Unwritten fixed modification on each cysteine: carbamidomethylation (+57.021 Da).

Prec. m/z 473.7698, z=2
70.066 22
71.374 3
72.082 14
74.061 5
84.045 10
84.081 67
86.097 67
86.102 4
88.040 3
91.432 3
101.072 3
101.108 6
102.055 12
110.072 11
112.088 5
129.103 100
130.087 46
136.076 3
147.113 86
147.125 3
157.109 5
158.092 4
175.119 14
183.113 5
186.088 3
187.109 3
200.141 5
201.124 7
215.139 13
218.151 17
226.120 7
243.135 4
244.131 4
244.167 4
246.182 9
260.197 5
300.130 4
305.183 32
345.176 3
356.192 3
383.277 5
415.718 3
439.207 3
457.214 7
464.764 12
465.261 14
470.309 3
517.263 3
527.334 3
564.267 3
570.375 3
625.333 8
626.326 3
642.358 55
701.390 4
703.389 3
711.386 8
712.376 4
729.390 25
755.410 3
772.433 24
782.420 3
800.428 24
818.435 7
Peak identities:
147.113  y1
218.151  y2
305.183  y3
564.267  y6
383.277  b3
470.309  b4
527.334  b5
642.358  b6
729.390  b7
800.428  b8
129.103  y1-H2O
130.087  y1-NH3
200.141  y2-H2O
201.124  y2-NH3
625.333  b6-NH3
711.386  b7-H2O
356.192  b7-H2O^2
782.420  b8-H2O
772.433  a8
464.764  prec-H2O^2
465.261  prec-NH3^2
84.081  Imm-K-NH3
86.097  Imm-L/I
88.040  Imm-D
101.108  Imm-K
112.088  Imm-R-NH3
Rank 1: RLLSGDSAK
ID confidence: high, 99%
Modified residues: none | Monoisotopic mass: 945.5243 Da | Bond coverage: 6 of 8 | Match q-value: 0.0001 | Stretches of unproven order: R1-L3

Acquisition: The material is from Mus musculus. The sample: strain: B16F10; material: cells; genotype: stable expression of TurboID-MFN2; extract: streptavidin pull-down of biotinylated proteins. Peptides were generated by digestion with trypsin. Measured on Q Exactive (HCD).